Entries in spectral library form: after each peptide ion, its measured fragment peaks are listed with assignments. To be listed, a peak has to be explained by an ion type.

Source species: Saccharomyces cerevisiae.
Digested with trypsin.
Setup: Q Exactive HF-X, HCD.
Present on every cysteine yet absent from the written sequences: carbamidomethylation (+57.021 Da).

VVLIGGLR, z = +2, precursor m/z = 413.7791
72.082 669 [immonium V], 86.097 379 [immonium L/I], 171.149 999 [a2], 175.119 89 [y1], 199.144 559 [b2], 402.248 487 [y4], 515.331 420 [y5], 628.415 797 [y6], 727.478 97 [y7]
Match probability: 99%